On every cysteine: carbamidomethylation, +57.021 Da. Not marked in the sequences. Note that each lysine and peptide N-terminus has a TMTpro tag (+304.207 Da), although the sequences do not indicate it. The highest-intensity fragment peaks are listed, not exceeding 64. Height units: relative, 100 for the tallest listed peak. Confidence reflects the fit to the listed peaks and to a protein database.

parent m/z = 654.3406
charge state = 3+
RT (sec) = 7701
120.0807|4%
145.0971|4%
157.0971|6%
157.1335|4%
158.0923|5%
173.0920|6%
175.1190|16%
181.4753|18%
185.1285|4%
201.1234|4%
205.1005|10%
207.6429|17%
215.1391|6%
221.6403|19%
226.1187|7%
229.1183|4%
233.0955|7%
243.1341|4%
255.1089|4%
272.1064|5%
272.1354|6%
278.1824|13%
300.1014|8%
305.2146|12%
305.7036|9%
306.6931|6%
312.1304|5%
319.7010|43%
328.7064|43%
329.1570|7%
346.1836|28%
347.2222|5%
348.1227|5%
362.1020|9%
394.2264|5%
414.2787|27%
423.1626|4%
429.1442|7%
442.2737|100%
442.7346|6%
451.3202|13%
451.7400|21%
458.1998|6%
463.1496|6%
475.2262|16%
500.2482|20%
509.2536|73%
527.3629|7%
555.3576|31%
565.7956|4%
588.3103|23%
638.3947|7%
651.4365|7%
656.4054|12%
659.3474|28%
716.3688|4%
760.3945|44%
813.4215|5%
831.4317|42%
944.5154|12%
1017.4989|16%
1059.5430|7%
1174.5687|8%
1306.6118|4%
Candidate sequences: {"HLTMDDLATALEGNR": "99%"}
Modifications: only the fixed ones
Calculated monoisotopic mass: 1960.0009 Da
Bond coverage: 13 of 14
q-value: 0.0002
Organism: Mus musculus
Order not fixed by the main ion series: G13-N14
Assignments: internal AT-28 at 145.0971, internal LA-28 at 157.1335, y1-17 at 158.0923, internal AT at 173.0920, y1 at 175.1190, internal LA at 185.1285, internal DL-28 at 201.1234, internal TM-28 at 205.1005, internal LT at 215.1391, b1^2 at 221.6403, internal DL at 229.1183, internal TM at 233.0955, internal LE at 243.1341, y2-17 at 272.1354, b2^2 at 278.1824, cleaved tag at 305.2146, b3-18^2 at 319.7010, b3^2 at 328.7064, y3-17 at 329.1570, y3 at 346.1836, internal TMD at 348.1227, internal MDD at 362.1020, b4^2 at 394.2264, a1 at 414.2787, b1 at 442.2737, b5-18^2 at 442.7346, b5^2 at 451.7400, y4-17 at 458.1998, internal TMDD at 463.1496, y4 at 475.2262, b6-18^2 at 500.2482, b6^2 at 509.2536, a2 at 527.3629, b2 at 555.3576, b7^2 at 565.7956, y5 at 588.3103, b3-18 at 638.3947, b3 at 656.4054, y6 at 659.3474, y7 at 760.3945, y8-18 at 813.4215, y8 at 831.4317, y9 at 944.5154, b6 at 1017.4989, y10 at 1059.5430, y11 at 1174.5687

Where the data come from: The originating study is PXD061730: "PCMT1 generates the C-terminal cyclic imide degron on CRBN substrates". Organisms in this study: Homo sapiens and Mus musculus. Digestion: trypsin. Fragmentation by HCD; spectra measured on Orbitrap Eclipse.